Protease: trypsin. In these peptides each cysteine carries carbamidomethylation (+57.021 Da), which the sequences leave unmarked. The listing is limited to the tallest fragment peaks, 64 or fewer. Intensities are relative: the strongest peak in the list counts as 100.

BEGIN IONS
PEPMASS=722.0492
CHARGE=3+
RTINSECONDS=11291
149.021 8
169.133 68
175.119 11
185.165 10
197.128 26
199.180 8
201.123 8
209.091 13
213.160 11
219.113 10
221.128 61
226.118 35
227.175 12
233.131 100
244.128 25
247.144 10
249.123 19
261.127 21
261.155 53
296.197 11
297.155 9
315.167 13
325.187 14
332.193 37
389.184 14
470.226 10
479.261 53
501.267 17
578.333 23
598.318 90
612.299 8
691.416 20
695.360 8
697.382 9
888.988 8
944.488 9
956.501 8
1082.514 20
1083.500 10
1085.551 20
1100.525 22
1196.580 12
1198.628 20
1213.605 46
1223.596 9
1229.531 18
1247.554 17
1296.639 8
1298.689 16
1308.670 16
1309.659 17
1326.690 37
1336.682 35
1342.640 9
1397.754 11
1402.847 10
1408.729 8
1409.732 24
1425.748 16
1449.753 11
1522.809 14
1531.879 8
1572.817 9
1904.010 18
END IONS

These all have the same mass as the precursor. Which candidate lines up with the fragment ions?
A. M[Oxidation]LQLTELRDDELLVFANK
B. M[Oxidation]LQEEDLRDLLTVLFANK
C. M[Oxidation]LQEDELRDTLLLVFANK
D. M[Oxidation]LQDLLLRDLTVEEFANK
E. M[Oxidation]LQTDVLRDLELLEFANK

Option C: M[Oxidation]LQEDELRDTLLLVFANK.

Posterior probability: 0.99
Fragment ions: 261.16 y2+; 332.19 y3+; 479.26 y4+; 578.33 y5+; 691.42 y6+; 1402.85 y12+; 1531.88 y13+; 261.13 b2+; 389.18 b3+; 1247.55 b10+; 1904.01 b16+; 244.13 y2-NH3+; 315.17 y3-NH3+; 197.13 b2-CH4SO+; 325.19 b3-CH4SO+; 1082.51 b9-CH4SO+; 1229.53 b10-H2O+; 1296.64 b11-CH4SO+; 1342.64 b11-H2O+; 1409.73 b12-CH4SO+; 1522.81 b13-CH4SO+; 233.13 a2+